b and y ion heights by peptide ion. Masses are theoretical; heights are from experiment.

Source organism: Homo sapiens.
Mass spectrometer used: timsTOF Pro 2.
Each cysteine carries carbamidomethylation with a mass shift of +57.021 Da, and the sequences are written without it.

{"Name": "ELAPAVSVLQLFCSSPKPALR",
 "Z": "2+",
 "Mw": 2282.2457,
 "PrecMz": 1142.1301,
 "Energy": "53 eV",
 "peak_mz": [314.171, 411.224, 456.293, 482.261, 581.329, 668.361, 681.441, 767.430, 768.473, 855.505, 880.514, 1008.572, 1015.535, 1162.604, 1268.725, 1275.688, 1403.746, 1428.755, 1516.830, 1615.899],
 "relInt": [366, 146, 341, 999, 341, 134, 366, 122, 707, 305, 256, 305, 268, 268, 268, 524, 292, 122, 122, 475],
 "ann": ["b3", "b4", "y4", "b5", "b6", "b7", "y6", "b8", "y7", "y8", "b9", "b10", "y9", "y10", "b12", "y11", "y12", "b13", "y13", "y14"]}

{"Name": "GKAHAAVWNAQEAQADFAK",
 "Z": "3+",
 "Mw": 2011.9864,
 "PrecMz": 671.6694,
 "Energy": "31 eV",
 "peak_mz": [394.220, 465.257, 480.245, 503.764, 536.294, 551.282, 567.794, 635.362, 750.378, 821.442, 879.421, 1007.479, 1078.516],
 "relInt": [155, 587, 247, 536, 618, 103, 999, 309, 536, 288, 258, 700, 216],
 "ann": ["b4", "b5", "y4", "b10^2+", "b6", "y5", "b11^2+", "b7", "y7", "b8", "y8", "y9", "y10"]}

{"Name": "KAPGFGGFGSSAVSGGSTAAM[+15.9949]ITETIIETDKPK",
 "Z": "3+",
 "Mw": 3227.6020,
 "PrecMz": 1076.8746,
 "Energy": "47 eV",
 "peak_mz": [372.261, 487.287, 582.296, 588.335, 637.846, 776.873, 803.424, 830.462, 889.466, 921.428, 977.970, 1044.594, 1143.539, 1162.089, 1163.584, 1173.636, 1274.684, 1387.768, 1605.840],
 "relInt": [141, 999, 689, 915, 141, 605, 605, 295, 718, 802, 619, 141, 324, 689, 900, 352, 310, 324, 535],
 "ann": ["y3", "y4", "b13^2+", "y5", "y11^2+", "b18^2+", "y14^2+", "y7", "y16^2+", "b21^2+", "b22^2+", "y9", "b25^2+", "y23^2+", "b13", "y10", "y11", "y12", "y14"]}

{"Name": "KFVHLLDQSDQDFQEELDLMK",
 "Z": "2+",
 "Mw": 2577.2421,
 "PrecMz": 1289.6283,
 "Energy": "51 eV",
 "peak_mz": [506.264, 619.348, 853.493, 1183.611, 1395.646, 1426.696],
 "relInt": [256, 538, 692, 282, 819, 999],
 "ann": ["y4", "y5", "b7", "b10", "y11", "b12"]}

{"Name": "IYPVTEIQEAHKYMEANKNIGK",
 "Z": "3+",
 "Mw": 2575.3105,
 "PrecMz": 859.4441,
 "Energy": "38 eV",
 "peak_mz": [374.207, 559.356, 584.295, 873.479, 937.483, 1002.004, 1004.519, 1052.528, 1102.062, 1150.589, 1232.120, 1295.678],
 "relInt": [178, 178, 428, 178, 874, 820, 678, 999, 250, 482, 678, 446],
 "ann": ["b3", "y5", "y10^2+", "y8", "y16^2+", "y17^2+", "y9", "y18^2+", "y19^2+", "y20^2+", "y21^2+", "y11"]}

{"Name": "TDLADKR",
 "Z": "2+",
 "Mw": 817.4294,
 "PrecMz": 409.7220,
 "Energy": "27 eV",
 "peak_mz": [175.119, 303.214, 418.241, 489.278, 602.362, 717.389],
 "relInt": [600, 678, 59, 404, 999, 482],
 "ann": ["y1", "y2", "y3", "y4", "y5", "y6"]}

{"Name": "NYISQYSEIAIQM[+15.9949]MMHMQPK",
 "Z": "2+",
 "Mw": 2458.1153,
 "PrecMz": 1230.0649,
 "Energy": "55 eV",
 "peak_mz": [244.166, 278.114, 391.198, 503.265, 606.288, 640.324, 769.352, 902.405, 1049.440, 1169.547, 1177.499, 1282.631, 1290.583, 1361.620, 1603.746],
 "relInt": [608, 999, 145, 174, 739, 594, 304, 348, 420, 304, 304, 159, 348, 391, 420],
 "ann": ["y2", "b2", "b3", "y4", "b5", "y5", "b6", "y7", "y8", "b10", "y9", "b11", "y10", "y11", "y13"]}

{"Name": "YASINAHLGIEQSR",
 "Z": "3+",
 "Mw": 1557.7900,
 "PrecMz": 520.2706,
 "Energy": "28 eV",
 "peak_mz": [390.210, 470.254, 505.773, 519.252, 549.267, 562.794, 632.336, 662.852, 689.358, 698.371, 802.442, 939.501],
 "relInt": [619, 696, 999, 721, 493, 696, 822, 303, 177, 847, 152, 493],
 "ann": ["y3", "y8^2+", "y9^2+", "y4", "b5", "y10^2+", "y5", "y12^2+", "y6", "y13^2+", "y7", "y8"]}

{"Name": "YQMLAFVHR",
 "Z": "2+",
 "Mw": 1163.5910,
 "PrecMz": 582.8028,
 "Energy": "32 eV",
 "peak_mz": [292.129, 312.178, 411.246, 423.170, 558.315, 629.352, 742.436, 873.476],
 "relInt": [999, 455, 323, 852, 162, 147, 646, 602],
 "ann": ["b2", "y2", "y3", "b3", "y4", "y5", "y6", "y7"]}

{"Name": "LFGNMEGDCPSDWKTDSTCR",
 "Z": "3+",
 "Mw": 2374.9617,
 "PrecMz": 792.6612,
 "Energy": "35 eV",
 "peak_mz": [318.181, 523.229, 527.243, 676.799, 756.814, 972.880, 1029.901, 1058.412, 1168.505, 1352.590],
 "relInt": [280, 463, 707, 256, 426, 987, 999, 755, 183, 134],
 "ann": ["b3", "y4", "y8^2+", "y11^2+", "y12^2+", "y16^2+", "y17^2+", "y18^2+", "y9", "y11"]}

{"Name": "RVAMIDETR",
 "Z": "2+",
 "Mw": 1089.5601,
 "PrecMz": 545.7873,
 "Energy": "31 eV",
 "peak_mz": [276.167, 327.214, 405.209, 458.254, 520.236, 571.338, 633.320, 686.365, 815.408, 835.398, 916.456, 934.466],
 "relInt": [503, 114, 560, 357, 138, 187, 162, 999, 195, 227, 406, 244],
 "ann": ["y2", "b3", "y3", "b4", "y4", "b5", "y5", "b6", "b7", "y7", "b8", "y8"]}

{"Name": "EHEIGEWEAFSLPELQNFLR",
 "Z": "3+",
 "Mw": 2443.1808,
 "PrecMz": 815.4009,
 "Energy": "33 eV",
 "peak_mz": [505.714, 508.780, 541.233, 565.322, 566.257, 677.373, 1010.421, 1016.552, 1315.559, 1363.737, 1428.643],
 "relInt": [999, 123, 999, 617, 308, 715, 493, 604, 284, 136, 136],
 "ann": ["b8^2+", "y8^2+", "b9^2+", "y9^2+", "b5", "y5", "b8", "y8", "b11", "y11", "b12"]}